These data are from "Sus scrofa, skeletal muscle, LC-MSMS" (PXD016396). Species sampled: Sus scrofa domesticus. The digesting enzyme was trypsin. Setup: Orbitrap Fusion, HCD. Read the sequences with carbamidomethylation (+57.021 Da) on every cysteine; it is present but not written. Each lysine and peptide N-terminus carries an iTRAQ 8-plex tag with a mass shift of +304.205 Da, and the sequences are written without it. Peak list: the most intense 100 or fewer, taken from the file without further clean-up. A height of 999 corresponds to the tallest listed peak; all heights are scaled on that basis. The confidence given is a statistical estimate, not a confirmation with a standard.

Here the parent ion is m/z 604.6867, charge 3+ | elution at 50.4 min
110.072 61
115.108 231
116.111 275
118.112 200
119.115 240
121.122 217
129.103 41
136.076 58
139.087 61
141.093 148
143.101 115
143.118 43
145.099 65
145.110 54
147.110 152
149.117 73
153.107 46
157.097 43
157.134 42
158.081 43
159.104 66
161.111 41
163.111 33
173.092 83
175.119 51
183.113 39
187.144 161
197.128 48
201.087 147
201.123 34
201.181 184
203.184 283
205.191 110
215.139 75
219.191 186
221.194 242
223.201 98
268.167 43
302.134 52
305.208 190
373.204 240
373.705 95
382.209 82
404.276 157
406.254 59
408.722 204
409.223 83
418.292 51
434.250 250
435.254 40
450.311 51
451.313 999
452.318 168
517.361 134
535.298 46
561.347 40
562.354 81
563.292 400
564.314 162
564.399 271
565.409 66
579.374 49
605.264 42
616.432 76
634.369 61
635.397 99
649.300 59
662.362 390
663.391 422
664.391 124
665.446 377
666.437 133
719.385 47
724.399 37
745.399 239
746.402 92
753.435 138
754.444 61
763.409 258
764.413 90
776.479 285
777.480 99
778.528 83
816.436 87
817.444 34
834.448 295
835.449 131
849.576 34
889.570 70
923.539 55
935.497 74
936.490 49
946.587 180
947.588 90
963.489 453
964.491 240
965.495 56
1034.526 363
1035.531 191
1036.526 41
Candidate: EEVTAEAITLK [0.99]
Chemical formula: C66[13C]14H138N18[15N]2O26; Monoisotopic mass: 1811.0502 Da; Intensity explained: 55%; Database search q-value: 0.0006; Neutral mass: 1811.038 Da; Specificity: one end was not made by the enzyme; Order not fixed by the main ion series: none
Annotated peaks: 115.108 -> tag reporter; 116.111 -> tag reporter; 118.112 -> tag reporter; 119.115 -> tag reporter; 121.122 -> tag reporter; 173.092 -> internal TA; 183.113 -> internal VT-H2O; 187.144 -> internal IT-CO; 197.128 -> internal IT-H2O; 201.087 -> internal AE; 201.123 -> internal VT; 215.139 -> internal IT; 302.134 -> internal TAE; 406.254 -> a1; 434.250 -> b1; 435.254 -> b1 M+1; 451.313 -> y1; 452.318 -> y1 M+1; 535.298 -> a2; 563.292 -> b2; 564.399 -> y2; 634.369 -> a3; 662.362 -> b3; 665.446 -> y3; 745.399 -> b4-H2O; 746.402 -> b4-H2O M+1; 763.409 -> b4; 764.413 -> b4 M+1; 778.528 -> y4; 816.436 -> b5-H2O; 817.444 -> b5-H2O M+1; 834.448 -> b5; 835.449 -> b5 M+1; 935.497 -> a6; 963.489 -> b6; 964.491 -> b6 M+1; 965.495 -> b6 M+2; 1034.526 -> b7; 1035.531 -> b7 M+1; 1036.526 -> b7 M+2